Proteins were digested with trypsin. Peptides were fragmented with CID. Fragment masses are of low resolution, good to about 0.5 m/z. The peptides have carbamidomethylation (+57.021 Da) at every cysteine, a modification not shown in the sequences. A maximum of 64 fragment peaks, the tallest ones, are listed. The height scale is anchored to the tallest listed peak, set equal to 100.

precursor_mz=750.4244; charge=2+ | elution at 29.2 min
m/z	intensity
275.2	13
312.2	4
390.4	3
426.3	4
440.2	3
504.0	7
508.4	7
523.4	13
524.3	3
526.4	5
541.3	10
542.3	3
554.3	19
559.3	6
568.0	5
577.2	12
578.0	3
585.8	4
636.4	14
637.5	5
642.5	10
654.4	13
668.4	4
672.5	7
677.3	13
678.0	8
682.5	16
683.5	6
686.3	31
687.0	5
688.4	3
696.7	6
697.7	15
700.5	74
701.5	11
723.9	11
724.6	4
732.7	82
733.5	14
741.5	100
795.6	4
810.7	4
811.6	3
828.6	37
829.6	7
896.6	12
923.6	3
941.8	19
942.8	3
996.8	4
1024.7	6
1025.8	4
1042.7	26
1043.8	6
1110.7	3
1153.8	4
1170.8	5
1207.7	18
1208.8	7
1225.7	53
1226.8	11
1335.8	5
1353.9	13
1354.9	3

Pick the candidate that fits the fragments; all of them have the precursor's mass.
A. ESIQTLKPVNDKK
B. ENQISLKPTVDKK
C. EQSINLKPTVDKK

Option A. The b and y ions that match come to 18 for A, 9 for B and 10 for C.

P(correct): 99%
Explained peaks:
* 275.2 = y2
* 390.4 = y3
* 700.5 = y6
* 828.6 = y7
* 941.8 = y8
* 1042.7 = y9
* 1170.8 = y10
* 585.8 = y10^2+
* 642.5 = y11^2+
* 686.3 = y12^2+
* 559.3 = b5
* 672.5 = b6
* 996.8 = b9
* 1110.7 = b10
* 1225.7 = b11
* 1353.9 = b12
* 682.5 = y6-H2O
* 810.7 = y7-H2O
* 923.6 = y8-H2O
* 1024.7 = y9-H2O
* 1153.8 = y10-NH3
* 312.2 = b3-H2O
* 541.3 = b5-H2O
* 654.4 = b6-H2O
* 1207.7 = b11-H2O
* 1335.8 = b12-H2O
* 741.5 = precursor-H2O^2+
* 701.5 = y6 M+1
* 829.6 = y7 M+1
* 942.8 = y8 M+1
* 1043.8 = y9 M+1
* 1226.8 = b11 M+1
* 1354.9 = b12 M+1